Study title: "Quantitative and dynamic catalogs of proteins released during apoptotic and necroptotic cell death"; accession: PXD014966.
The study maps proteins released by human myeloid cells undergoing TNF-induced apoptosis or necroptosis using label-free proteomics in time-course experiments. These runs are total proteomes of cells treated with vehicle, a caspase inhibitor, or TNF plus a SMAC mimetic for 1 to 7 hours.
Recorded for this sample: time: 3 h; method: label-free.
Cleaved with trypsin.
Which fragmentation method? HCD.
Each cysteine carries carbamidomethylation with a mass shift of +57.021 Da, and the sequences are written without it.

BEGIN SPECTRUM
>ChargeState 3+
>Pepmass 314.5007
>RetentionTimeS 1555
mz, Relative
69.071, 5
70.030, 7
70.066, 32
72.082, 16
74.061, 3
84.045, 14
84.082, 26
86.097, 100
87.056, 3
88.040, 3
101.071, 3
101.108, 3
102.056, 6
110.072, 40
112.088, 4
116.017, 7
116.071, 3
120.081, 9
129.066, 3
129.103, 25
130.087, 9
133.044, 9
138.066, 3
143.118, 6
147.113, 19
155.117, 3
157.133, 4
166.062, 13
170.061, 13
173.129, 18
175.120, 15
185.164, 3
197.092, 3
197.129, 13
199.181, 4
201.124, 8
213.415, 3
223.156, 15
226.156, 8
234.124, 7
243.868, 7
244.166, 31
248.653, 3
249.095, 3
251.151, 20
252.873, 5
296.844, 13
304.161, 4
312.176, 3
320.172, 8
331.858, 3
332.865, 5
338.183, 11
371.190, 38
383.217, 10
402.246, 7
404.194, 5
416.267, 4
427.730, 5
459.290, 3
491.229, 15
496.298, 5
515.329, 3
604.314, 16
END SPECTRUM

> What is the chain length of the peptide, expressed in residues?
Number of residues: 8.

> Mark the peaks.
y1 +K = 147.113 | y1²⁺ = 74.061 | y2 +P = 244.166 | y3 +C = 404.194 | y4 +S = 491.229 | y5 +I = 604.314 | y6²⁺ +H = 371.190 | y7²⁺ +I = 427.730 | b2 +SI = 201.124 | b3 +H = 338.183 | y1-H2O = 129.103 | y1-NH3 = 130.087 | y2-H2O = 226.156 | b3-H2O = 320.172 | a2 = 173.129 | internal IH-CO = 223.156 | internal IH = 251.151 | immonium P = 70.066 | immonium K-NH3 = 84.082 | immonium L/I = 86.097 | immonium K = 101.108 | immonium H = 110.072 | immonium C(cam) = 133.044

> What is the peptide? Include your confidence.
#1 SIHISCPK (confident)

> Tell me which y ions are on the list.
y1, y2, y3, y4, y5, y6 and y7.

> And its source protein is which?
Proteasomal ATPase-associated factor 1 (PAAF1, Q9BRP4), residues 66 to 73.

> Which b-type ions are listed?
b2 and b3.